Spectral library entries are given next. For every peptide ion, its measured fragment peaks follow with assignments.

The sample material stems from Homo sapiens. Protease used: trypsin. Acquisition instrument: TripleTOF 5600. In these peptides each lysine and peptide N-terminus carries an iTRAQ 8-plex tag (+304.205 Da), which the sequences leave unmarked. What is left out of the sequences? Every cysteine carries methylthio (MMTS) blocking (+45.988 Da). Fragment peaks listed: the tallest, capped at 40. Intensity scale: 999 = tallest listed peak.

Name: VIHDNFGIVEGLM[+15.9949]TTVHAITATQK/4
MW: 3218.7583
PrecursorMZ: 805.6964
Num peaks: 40
110.07 912 imm. H
136.08 262
143.10 260
166.06 173
201.18 480
203.18 216
219.20 262
227.09 173
253.10 259
304.17 259
305.21 432 cleaved tag
344.17 173
385.24 246
404.28 999 b_1
442.25 389 b_5(2+)
451.31 737 y_1
501.78 235
515.77 216
517.36 620 b_2
562.36 173
579.37 182 y_2
586.84 303
587.33 130
600.85 173
601.32 132
654.42 216 b_3
659.34 130
660.39 130
680.43 389 y_3
751.50 89
852.50 346 y_5
853.54 130
896.52 216
965.58 187 y_6
1036.64 216 y_7
1087.59 707 b_7
1168.64 90
1173.69 262 y_8
1174.65 216
1324.65 130
Certainty: confident

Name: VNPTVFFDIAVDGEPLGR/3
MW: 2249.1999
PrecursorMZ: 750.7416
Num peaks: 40
143.11 153
145.11 79
158.09 75 y_1-NH3
171.11 75 int. AV
175.12 137 y_1
181.10 138
183.15 205 int. PL-CO
201.12 98 int. TV
201.18 150
211.15 98 int. PL
215.11 137 y_2-NH3
219.20 94
232.14 115 y_2
263.10 75 int. FD
267.15 166 int. FF-CO
285.19 82
295.14 156 int. FF
305.21 133 cleaved tag
404.28 542 b_1
410.17 364 int. FFD
425.25 219 y_4-NH3
442.28 879 y_4
451.32 180
518.32 777 b_2
522.36 162
628.34 999 y_6
698.41 351
698.42 247 b_4-H2O
716.42 152 b_4
736.44 70
743.37 554 y_7
787.50 74 a_5
797.47 111
797.48 241 b_5-H2O
815.49 724 b_5
842.44 480 y_8
913.48 400 y_9
962.57 256 b_6
1026.55 84 y_10
1224.66 381 b_8
Certainty: confident

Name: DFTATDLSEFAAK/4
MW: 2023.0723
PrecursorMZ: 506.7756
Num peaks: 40
102.05 100 imm. E
129.10 113
139.09 139
141.10 114
143.10 170
145.10 241
147.11 168
175.12 142
199.07 221
201.12 113 int. LS
201.18 606
203.19 300
205.19 113
217.08 170
219.19 360
221.19 153
223.21 125
255.15 156
305.21 170 cleaved tag
402.99 142
420.24 853 b_1
431.29 236
451.32 999 y_1
452.28 99
469.23 100
522.35 484 y_2
530.37 101
563.30 113
565.36 157
567.30 468 b_2
593.39 312 y_3
624.32 102
650.35 256 b_3-H2O
668.36 158 b_3
676.38 128
712.29 207
739.40 142 b_4
789.47 114
825.35 100
955.46 128 b_6
Certainty: confident

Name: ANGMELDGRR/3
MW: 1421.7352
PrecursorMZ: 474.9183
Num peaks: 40
104.05 210 imm. M
112.09 202 imm. R-NH3
132.07 199
136.07 187
139.08 176
141.09 329
143.10 374
145.10 328
147.11 164
153.11 297
157.10 246
158.09 164 y_1-NH3
159.10 180
161.11 152
163.11 298
175.12 999 y_1
197.10 129
201.18 958
203.18 359
205.19 211
219.19 302
221.20 226
232.14 281
305.21 191
329.14 153
371.21 343 y_3-NH3
373.22 327
376.25 664 b_1
388.24 453 y_3
419.25 156
440.27 140
451.32 164
486.24 260 y_4-NH3
490.29 296 b_2
547.31 820 b_3
599.32 148 y_5-NH3
650.34 129
1118.53 177
1421.85 269
1422.74 882 precursor
Certainty: confident